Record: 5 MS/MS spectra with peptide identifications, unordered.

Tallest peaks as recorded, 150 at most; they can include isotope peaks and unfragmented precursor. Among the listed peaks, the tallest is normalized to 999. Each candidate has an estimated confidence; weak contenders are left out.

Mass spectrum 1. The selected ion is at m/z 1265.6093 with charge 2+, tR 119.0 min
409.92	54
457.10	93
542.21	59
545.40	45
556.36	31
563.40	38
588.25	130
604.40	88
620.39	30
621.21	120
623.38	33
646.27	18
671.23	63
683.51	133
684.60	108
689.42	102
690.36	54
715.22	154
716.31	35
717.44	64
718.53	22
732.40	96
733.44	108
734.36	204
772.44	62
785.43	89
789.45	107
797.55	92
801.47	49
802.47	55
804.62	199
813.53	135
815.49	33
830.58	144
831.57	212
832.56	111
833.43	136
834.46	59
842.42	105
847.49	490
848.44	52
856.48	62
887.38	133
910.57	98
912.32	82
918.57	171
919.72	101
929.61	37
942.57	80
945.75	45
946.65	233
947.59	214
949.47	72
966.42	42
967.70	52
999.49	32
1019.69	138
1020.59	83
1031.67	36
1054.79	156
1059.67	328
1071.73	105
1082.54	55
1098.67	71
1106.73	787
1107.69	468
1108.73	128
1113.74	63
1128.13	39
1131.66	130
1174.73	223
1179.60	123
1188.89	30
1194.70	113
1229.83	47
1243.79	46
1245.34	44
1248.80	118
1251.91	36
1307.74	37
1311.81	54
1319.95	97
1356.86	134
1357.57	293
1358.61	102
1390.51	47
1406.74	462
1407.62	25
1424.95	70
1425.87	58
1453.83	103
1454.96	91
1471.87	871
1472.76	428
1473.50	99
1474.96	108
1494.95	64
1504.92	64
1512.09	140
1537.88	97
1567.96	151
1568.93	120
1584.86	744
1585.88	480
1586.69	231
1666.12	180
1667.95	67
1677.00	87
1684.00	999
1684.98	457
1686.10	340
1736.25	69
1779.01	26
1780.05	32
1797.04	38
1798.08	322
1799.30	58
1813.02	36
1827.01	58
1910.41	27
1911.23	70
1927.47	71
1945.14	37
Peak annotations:
y8	918.57
y9	1019.69
y10	1106.73
y12	1356.86
y13	1471.87
y14	1584.86
y15	1684.00
y16	1797.04
b5	621.21
b6	734.36
b7	847.49
b8	946.65
b9	1059.67
b10	1174.73
y13-H2O	1453.83
y16-H2O	1779.01
y16-NH3	1780.05
b5-NH3	604.40
b6-NH3	717.44
b7-NH3	830.58
b8-NH3	929.61
b11-H2O	1243.79
b12-H2O	1406.74
a9	1031.67
b6-NH3+i	718.53
b7+i	848.44
y8+i	919.72
y9+i	1020.59
y10+i	1107.69
b12-H2O+i	1407.62
y13-H2O+i	1454.96
y13+i	1472.76
y14+i	1585.88
y15+i	1684.98
Candidate sequences:
- DDFNEIIVLDSYSTDDTVDIIK (0.90)
Formula: C111H172N24O43
Calculated monoisotopic mass: 2529.2010 Da
Bonds covered: 9 of 21
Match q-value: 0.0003
Protein: SPbeta prophage-derived glycosyltransferase SunS (sunS, O31986)
Taxon: Bacillus subtilis
Precursor neutral mass: 2529.204 Da
Residues whose order the peaks leave open: D1-E5, S11-Y12, D15-K22

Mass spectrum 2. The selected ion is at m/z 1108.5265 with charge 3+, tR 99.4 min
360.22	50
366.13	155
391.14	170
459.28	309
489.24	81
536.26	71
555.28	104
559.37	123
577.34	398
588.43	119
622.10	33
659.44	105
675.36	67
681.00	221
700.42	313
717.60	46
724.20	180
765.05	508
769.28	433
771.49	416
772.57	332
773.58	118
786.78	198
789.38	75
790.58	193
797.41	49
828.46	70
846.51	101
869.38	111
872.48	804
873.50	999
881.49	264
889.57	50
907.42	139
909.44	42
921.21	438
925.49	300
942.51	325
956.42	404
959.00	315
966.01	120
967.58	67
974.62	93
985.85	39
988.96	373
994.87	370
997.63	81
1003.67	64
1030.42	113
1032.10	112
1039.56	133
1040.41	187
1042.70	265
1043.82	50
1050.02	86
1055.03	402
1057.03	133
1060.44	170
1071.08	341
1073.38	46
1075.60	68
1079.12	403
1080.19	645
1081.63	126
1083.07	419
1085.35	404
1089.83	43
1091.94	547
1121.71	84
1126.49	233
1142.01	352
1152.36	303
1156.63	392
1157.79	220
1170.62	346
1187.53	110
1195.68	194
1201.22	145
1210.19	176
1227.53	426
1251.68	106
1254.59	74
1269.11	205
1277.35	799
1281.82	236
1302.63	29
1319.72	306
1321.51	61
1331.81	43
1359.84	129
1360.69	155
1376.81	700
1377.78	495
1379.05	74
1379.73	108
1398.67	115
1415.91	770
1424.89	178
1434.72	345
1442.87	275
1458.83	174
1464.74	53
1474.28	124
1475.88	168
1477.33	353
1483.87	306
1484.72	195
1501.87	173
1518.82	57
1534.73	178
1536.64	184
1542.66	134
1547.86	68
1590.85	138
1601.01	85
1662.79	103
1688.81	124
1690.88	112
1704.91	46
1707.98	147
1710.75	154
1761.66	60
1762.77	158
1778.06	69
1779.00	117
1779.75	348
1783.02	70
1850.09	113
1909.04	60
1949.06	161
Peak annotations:
y3	360.22
y4	459.28
y6	700.42
y7	771.49
y8	872.48
y10	1042.70
y11	1156.63
y12	1319.72
y13	1376.81
y14	1475.88
y23²⁺	1251.68
b6	675.36
b8	909.44
b10	1152.36
b15²⁺	889.57
b17²⁺	974.62
b23²⁺	1277.35
y9-H2O	967.58
y12-NH3	1302.63
y14-NH3	1458.83
y10+i	1043.82
y11+i	1157.79
y13+i	1377.78
Candidate sequences:
- VADKFNFSNEEDM[+15.9949]YAAVGYNGITALQVANR (0.90)
Formula: C145H219N39O49S
Calculated monoisotopic mass: 3322.5565 Da
Bonds covered: 15 of 29
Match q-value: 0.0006
Protein: GTP pyrophosphokinase (relA, O54408)
Taxon: Bacillus subtilis
Precursor neutral mass: 3322.558 Da
Residues whose order the peaks leave open: V1-N6, N9-E10, E11-A15, G21-I22, L25-Q26, A28-R30

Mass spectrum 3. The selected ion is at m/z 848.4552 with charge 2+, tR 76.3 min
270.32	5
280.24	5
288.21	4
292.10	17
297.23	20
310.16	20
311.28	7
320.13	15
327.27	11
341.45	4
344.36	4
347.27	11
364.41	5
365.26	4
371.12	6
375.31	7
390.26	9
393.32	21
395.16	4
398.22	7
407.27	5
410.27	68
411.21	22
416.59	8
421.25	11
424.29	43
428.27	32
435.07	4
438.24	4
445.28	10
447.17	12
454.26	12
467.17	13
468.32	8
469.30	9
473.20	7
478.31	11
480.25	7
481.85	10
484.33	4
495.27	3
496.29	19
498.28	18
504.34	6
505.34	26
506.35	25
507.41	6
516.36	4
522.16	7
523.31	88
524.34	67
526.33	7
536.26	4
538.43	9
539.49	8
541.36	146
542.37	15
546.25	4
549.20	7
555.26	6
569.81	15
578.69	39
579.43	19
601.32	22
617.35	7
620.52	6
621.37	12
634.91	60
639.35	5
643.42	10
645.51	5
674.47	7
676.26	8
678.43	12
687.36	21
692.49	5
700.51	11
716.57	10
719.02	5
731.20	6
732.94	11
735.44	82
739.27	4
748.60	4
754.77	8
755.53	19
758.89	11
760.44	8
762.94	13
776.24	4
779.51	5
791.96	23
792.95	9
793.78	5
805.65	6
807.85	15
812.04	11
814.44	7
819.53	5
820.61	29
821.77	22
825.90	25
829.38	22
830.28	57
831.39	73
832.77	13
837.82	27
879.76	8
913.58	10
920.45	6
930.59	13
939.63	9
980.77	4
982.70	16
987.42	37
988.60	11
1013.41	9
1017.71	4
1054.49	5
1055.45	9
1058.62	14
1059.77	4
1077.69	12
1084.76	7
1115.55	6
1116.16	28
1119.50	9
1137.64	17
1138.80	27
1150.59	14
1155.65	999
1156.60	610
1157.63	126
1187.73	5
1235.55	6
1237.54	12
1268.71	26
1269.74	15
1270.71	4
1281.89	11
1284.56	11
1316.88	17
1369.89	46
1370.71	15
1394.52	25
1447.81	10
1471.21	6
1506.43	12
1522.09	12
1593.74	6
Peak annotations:
y5	601.32
y7	831.39
y9	987.42
y11	1155.65
y12	1268.71
y12²⁺	634.91
y15²⁺	791.96
b4	428.27
b5	541.36
b3-NH3	310.16
b4-H2O	410.27
b5-H2O	523.31
b5+i	542.37
y9+i	988.60
y11+i	1156.60
y12+i	1269.74
Candidate sequences:
- INVTIPAGVDDGQQLR (0.99)
Formula: C72H122N22O25
Calculated monoisotopic mass: 1694.8951 Da
Bonds covered: 6 of 15
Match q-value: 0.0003
Protein: Chaperone protein DnaJ (dnaJ, P17631)
Taxon: Bacillus subtilis
Precursor neutral mass: 1694.896 Da
Residues whose order the peaks leave open: N2-T4, P6-A7, G8-V9, G12-R16

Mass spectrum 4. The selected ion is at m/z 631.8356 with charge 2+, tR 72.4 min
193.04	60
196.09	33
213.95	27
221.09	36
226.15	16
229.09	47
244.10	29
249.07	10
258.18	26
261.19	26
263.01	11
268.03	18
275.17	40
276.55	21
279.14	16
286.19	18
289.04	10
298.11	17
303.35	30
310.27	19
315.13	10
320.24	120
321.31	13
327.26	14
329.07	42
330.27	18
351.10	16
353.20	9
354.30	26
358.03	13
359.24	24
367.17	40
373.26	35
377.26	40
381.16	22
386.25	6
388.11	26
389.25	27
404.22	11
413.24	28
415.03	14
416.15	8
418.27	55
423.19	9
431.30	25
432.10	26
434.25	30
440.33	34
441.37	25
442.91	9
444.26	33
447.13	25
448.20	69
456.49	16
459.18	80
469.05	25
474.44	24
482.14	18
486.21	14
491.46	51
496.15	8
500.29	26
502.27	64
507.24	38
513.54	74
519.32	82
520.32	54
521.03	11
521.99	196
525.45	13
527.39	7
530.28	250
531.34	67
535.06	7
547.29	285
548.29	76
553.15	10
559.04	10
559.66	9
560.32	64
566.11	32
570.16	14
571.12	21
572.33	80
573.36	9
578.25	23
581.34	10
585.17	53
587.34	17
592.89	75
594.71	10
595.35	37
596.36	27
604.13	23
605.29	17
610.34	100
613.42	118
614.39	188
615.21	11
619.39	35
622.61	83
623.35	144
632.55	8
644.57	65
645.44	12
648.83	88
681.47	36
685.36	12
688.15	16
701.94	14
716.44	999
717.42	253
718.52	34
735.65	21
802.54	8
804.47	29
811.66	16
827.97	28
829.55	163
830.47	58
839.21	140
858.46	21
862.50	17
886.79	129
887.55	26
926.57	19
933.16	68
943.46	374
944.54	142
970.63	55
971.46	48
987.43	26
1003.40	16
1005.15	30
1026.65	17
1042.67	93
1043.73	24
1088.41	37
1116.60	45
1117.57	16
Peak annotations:
y3	377.26
y5	619.39
y6	716.44
y7	829.55
y8	943.46
y9	1042.67
y9²⁺	521.99
b2	221.09
b3	320.24
b4	434.25
b5	547.29
b10	1116.60
y2-H2O	258.18
b5-NH3	530.28
b9-NH3	970.63
a5	519.32
b5-NH3+i	531.34
b5+i	548.29
y6+i	717.42
y7+i	830.47
y8+i	944.54
y9+i	1043.73
b10+i	1117.57
Candidate sequences:
- GYVNLPELTEK (0.99)
Formula: C57H91N13O19
Calculated monoisotopic mass: 1261.6554 Da
Bonds covered: 7 of 10
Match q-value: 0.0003
Protein: Surfactin synthase subunit 2 (srfAB, Q04747)
Taxon: Bacillus subtilis
Precursor neutral mass: 1261.657 Da
Residues whose order the peaks leave open: G1-Y2, E7-L8, T9-E10

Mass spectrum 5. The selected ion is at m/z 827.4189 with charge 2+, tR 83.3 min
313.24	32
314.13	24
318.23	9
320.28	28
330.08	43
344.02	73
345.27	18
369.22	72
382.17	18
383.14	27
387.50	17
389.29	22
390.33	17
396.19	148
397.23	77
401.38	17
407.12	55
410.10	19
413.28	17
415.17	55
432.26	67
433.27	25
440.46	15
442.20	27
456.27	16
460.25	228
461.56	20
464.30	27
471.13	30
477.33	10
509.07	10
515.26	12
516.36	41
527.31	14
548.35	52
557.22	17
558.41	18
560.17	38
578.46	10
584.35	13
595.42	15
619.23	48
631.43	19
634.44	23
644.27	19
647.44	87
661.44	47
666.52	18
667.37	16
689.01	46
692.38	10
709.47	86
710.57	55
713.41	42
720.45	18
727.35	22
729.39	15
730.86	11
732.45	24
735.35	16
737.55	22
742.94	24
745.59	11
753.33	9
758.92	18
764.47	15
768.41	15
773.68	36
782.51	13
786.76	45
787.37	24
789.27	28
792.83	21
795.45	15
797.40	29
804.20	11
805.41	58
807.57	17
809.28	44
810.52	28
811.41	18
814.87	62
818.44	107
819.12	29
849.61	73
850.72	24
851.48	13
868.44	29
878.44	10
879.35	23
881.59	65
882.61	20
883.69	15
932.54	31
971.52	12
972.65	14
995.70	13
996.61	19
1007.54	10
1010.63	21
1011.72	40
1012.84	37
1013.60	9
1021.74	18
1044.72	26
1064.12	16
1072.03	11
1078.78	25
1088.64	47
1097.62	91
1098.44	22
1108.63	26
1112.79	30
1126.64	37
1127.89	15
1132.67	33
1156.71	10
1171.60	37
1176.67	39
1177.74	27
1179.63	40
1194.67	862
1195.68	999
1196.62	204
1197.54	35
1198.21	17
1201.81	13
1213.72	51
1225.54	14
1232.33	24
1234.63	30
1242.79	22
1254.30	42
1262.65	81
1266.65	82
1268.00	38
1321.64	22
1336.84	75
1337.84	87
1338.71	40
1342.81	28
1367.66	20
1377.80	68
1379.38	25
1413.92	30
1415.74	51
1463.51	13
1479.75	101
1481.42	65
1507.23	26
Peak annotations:
y4	548.35
y5	647.44
y7	881.59
y8	1010.63
y9	1097.62
y10	1194.67
y12	1336.84
b4	389.29
b5	460.25
b14	1479.75
y10-H2O	1176.67
b5-H2O	442.20
b11-H2O	1088.64
precursor-H2O²⁺	818.44
y7+i	882.61
y9+i	1098.44
y10-H2O+i	1177.74
Candidate sequences:
- LGM[+15.9949]AAPSEFSVM[+15.9949]IIR (0.99)
Formula: C72H120N18O22S2
Calculated monoisotopic mass: 1652.8266 Da
Bonds covered: 9 of 14
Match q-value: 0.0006
Protein: DNA-binding transcriptional activator AdeR (adeR, P71073)
Taxon: Bacillus subtilis
Precursor neutral mass: 1652.823 Da
Residues whose order the peaks leave open: L1-M3, F9-S10, M12-I14

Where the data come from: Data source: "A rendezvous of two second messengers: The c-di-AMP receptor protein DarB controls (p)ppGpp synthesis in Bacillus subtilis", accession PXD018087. Sample source (organism): Bacillus subtilis subsp. subtilis str. 168. Pull-down eluates separated by SDS-PAGE; gel bands in-gel trypsin digested, C18 StageTip cleanup; nano-RSLC on Acclaim PepMap C18 50 cm column; Q Exactive HF or LTQ Orbitrap Velos, data-dependent top10 HCD. Conditions of this sample: strain: 168; material: affinity pull-down eluate; extract: SDS-PAGE gel band, in-gel trypsin digest. Digestion of the proteins employed trypsin. Fragmentation = CID. Fragment m/z values are accurate only to about 0.5.